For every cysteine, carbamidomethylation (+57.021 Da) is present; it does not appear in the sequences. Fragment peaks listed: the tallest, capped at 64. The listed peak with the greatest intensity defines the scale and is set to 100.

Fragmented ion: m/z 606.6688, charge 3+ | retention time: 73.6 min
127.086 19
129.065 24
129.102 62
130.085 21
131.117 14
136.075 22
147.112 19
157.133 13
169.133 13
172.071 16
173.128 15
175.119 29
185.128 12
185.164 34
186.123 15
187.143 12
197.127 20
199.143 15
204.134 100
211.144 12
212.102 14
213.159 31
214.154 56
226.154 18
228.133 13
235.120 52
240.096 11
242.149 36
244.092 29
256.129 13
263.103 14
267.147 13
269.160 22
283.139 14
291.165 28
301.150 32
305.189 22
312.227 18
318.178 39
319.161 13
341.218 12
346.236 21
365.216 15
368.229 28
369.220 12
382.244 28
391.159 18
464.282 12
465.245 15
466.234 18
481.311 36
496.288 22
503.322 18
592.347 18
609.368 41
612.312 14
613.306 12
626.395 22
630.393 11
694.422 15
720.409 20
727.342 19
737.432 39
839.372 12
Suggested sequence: [Carbamyl]-IPKVQQLLQDFFNGK
Confidence: fairly confident, 85%
Modifications: carbamylation on the N-terminus; Calculated monoisotopic mass: 1816.9836 Da; Precursor error: +0.6 ppm; Share of listed intensity explained: 55%; Observed mass: 1816.985 Da
Ion assignments: [(204.134, "y2"), (129.102, "a1"), (214.154, "int(QL-28)"), (609.368, "b5"), (737.432, "b6"), (318.178, "y3"), (481.311, "b4"), (242.149, "int(QL)"), (301.150, "y3-17"), (244.092, "int(QD)"), (382.244, "b3"), (305.189, "b5^2"), (130.085, "y1-17"), (720.409, "b6-17"), (147.112, "y1"), (727.342, "y6"), (226.154, "a2"), (592.347, "b5-17"), (391.159, "int(QDF)"), (172.071, "int(NG)"), (465.245, "y4"), (365.216, "b3-17"), (186.123, "y2-18"), (694.422, "int(PKVQQL)"), (612.312, "y5"), (263.103, "int(DF)"), (228.133, "int(VQ)"), (369.220, "b6^2"), (464.282, "b4-17")]

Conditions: The protein sample was treated with trypsin for digestion. Which fragmentation method? HCD.